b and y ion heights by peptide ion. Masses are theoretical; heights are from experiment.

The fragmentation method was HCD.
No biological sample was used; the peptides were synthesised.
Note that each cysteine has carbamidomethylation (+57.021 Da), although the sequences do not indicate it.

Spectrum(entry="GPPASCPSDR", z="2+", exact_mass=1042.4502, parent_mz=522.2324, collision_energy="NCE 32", ions=[(889.383,1000,"y8"),(792.331,140,"y7"),(721.293,180,"y6"),(634.261,80,"y5"),(493.722,120,"y9 2+"),(474.231,100,"y4"),(445.195,80,"y8 2+"),(410.203,30,"b5"),(323.171,40,"b4"),(252.134,70,"b3"),(175.119,120,"y1"),(155.081,260,"b2")])

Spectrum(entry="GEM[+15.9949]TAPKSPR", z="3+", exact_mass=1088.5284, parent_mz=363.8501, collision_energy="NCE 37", ions=[(756.436,80,"y7"),(655.389,220,"y6"),(584.352,1000,"y5"),(487.299,440,"y4"),(452.239,20,"y8 2+"),(378.722,40,"y7 2+"),(359.204,570,"y3"),(334.107,10,"b3"),(328.198,150,"y6 2+"),(292.679,650,"y5 2+"),(272.172,260,"y2"),(244.153,30,"y4 2+"),(187.071,150,"b2"),(175.119,220,"y1"),(136.589,10,"y2 2+")])

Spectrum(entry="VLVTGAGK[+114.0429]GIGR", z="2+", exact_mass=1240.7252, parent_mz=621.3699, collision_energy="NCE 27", ions=[(1142.664,20,"y11"),(1029.580,560,"y10"),(1010.599,30,"b10"),(930.512,1000,"y9"),(840.494,50,"b8"),(829.464,650,"y8"),(772.442,160,"y7"),(701.405,300,"y6"),(644.384,60,"y5"),(571.836,140,"y11 2+"),(541.334,50,"b6"),(515.294,590,"y10 2+"),(470.297,40,"b5"),(465.759,350,"y9 2+"),(415.236,60,"y8 2+"),(413.276,100,"b4"),(402.246,140,"y4"),(386.725,20,"y7 2+"),(345.224,20,"y3"),(312.228,170,"b3"),(232.140,120,"y2"),(213.160,720,"b2"),(175.119,40,"y1")])

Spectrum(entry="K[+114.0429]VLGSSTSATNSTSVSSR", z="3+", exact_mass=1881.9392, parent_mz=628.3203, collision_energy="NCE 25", ions=[(1247.623,30,"b12"),(1160.591,60,"b11"),(1096.523,90,"y11"),(1046.548,210,"b10"),(1009.491,110,"y10"),(945.500,430,"b9"),(938.454,590,"y9"),(874.463,260,"b8"),(837.406,830,"y8"),(787.431,190,"b7"),(771.374,50,"y16 2+"),(723.363,1000,"y7"),(714.832,20,"y15 2+"),(686.383,100,"b6"),(642.805,30,"y13 2+"),(636.331,720,"y6"),(624.315,230,"b12 2+"),(599.351,80,"b5"),(580.799,90,"b11 2+"),(548.765,20,"y11 2+"),(535.283,740,"y5"),(523.777,220,"b10 2+"),(512.319,40,"b4"),(505.249,50,"y10 2+"),(473.254,70,"b9 2+"),(469.731,120,"y9 2+"),(455.298,180,"b3"),(448.251,270,"y4"),(437.735,70,"b8 2+"),(419.207,70,"y8 2+"),(349.183,370,"y3"),(342.214,210,"b2"),(318.669,40,"y6 2+"),(262.151,60,"y2"),(175.119,40,"y1")])

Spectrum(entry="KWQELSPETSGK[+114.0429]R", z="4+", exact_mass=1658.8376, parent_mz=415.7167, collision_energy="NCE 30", ions=[(888.453,40,"y7"),(791.401,570,"y6"),(772.399,50,"b6"),(685.367,260,"b5"),(662.358,1000,"y5"),(572.283,750,"b4"),(561.310,420,"y4"),(488.246,150,"y8 2+"),(474.278,180,"y3"),(444.730,830,"y7 2+"),(443.240,180,"b3"),(435.229,20,"b7 2+"),(417.257,100,"y2"),(396.204,20,"y6 2+"),(386.703,120,"b6 2+"),(331.683,30,"y5 2+"),(325.833,10,"y8 3+"),(315.182,70,"b2"),(296.823,110,"y7 3+"),(286.645,30,"b4 2+"),(281.159,20,"y4 2+"),(175.119,140,"y1")])

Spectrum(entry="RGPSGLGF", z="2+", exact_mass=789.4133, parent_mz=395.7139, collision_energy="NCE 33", ions=[(625.342,510,"b7"),(568.320,370,"b6"),(455.236,740,"b5"),(398.215,40,"b4"),(223.108,490,"y2"),(214.130,20,"b2"),(166.086,1000,"y1")])

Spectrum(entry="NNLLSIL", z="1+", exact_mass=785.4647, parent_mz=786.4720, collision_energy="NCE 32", ions=[(655.377,50,"b6"),(542.293,100,"b5"),(455.261,90,"b4"),(342.177,1000,"b3"),(245.186,40,"y2"),(229.093,840,"b2")])

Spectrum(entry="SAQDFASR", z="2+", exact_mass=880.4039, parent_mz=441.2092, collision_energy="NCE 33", ions=[(794.379,40,"y7"),(723.342,640,"y6"),(595.283,1000,"y5"),(480.257,850,"y4"),(362.175,20,"y6 2+"),(333.188,440,"y3"),(287.135,30,"b3"),(262.151,270,"y2"),(240.632,60,"y4 2+"),(175.119,490,"y1"),(159.076,350,"b2")])

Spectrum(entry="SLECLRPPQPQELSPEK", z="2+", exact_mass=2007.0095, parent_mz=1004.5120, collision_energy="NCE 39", ions=[(1635.816,90,"b14"),(1435.700,420,"b12"),(1306.657,110,"b11"),(1249.642,100,"y11"),(1152.589,50,"y10"),(1081.546,560,"b9"),(927.478,90,"y8"),(759.382,650,"b6"),(603.281,70,"b5"),(573.324,90,"y5"),(541.277,70,"b9 2+"),(490.197,110,"b4"),(460.240,420,"y4"),(373.208,1000,"y3"),(330.166,170,"b3"),(276.155,340,"y2"),(201.123,340,"b2"),(147.113,400,"y1")])

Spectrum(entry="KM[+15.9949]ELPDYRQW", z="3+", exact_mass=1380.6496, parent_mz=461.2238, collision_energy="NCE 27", ions=[(864.400,150,"y6"),(767.347,430,"y5"),(730.344,200,"b6"),(652.320,530,"y4"),(589.287,200,"b9 2+"),(525.258,100,"b8 2+"),(518.264,1000,"b4"),(489.257,240,"y3"),(432.704,620,"y6 2+"),(405.180,420,"b3"),(333.156,20,"y2"),(326.664,50,"y4 2+"),(308.162,10,"b5 2+"),(276.138,60,"b2"),(205.097,140,"y1")])

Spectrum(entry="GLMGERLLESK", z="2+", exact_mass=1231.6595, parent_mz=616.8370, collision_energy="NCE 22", ions=[(1086.561,170,"b10"),(1062.561,80,"y9"),(999.529,950,"b9"),(931.521,120,"y8"),(870.487,130,"b8"),(757.403,40,"b7"),(745.457,70,"y6"),(644.318,30,"b6"),(588.326,80,"y10 2+"),(543.784,50,"b10 2+"),(531.784,280,"y9 2+"),(488.217,30,"b5"),(476.271,30,"y4"),(466.264,40,"y8 2+"),(363.187,120,"y3"),(359.175,20,"b4"),(234.145,1000,"y2"),(171.113,60,"b2"),(147.113,130,"y1")])

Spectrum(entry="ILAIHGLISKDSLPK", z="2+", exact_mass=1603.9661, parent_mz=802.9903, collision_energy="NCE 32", ions=[(1378.805,51,"y13"),(1361.815,203,"b13"),(1307.768,51,"y12"),(1248.731,85,"b12"),(1194.684,424,"y11"),(1161.699,68,"b11"),(1057.625,424,"y10"),(1046.672,34,"b10"),(1000.604,85,"y9"),(918.577,51,"b9"),(887.520,102,"y8"),(831.545,119,"b8"),(774.436,153,"y7"),(746.448,85,"y14 2+"),(718.461,186,"b7"),(689.906,186,"y13 2+"),(687.404,34,"y6"),(654.388,153,"y12 2+"),(624.869,34,"b12 2+"),(605.377,153,"b6"),(597.846,525,"y11 2+"),(559.309,51,"y5"),(548.355,169,"b5"),(529.316,34,"y10 2+"),(444.282,136,"y4"),(411.297,34,"b4"),(357.250,34,"y3"),(298.213,576,"b3"),(244.166,1000,"y2"),(227.175,339,"b2"),(147.113,220,"y1")])

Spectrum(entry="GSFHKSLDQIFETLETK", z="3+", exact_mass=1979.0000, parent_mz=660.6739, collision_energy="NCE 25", ions=[(1113.569,102,"b10"),(1108.589,34,"y9"),(1000.485,136,"b9"),(980.530,169,"y8"),(918.481,34,"y15 2+"),(917.455,17,"b16 2+"),(872.426,68,"b8"),(867.446,1000,"y7"),(866.931,119,"b15 2+"),(844.946,153,"y14 2+"),(802.409,17,"b14 2+"),(776.417,85,"y13 2+"),(757.399,34,"b7"),(745.867,51,"b13 2+"),(720.377,356,"y6"),(695.344,85,"b12 2+"),(644.315,34,"b6"),(630.822,153,"b11 2+"),(591.335,203,"y5"),(557.283,593,"b5"),(554.798,34,"y9 2+"),(500.746,305,"b9 2+"),(490.287,34,"y4"),(436.717,169,"b8 2+"),(434.227,102,"y7 2+"),(429.188,34,"b4"),(377.203,51,"y3"),(248.160,169,"y2"),(147.113,85,"y1"),(145.061,17,"b2")])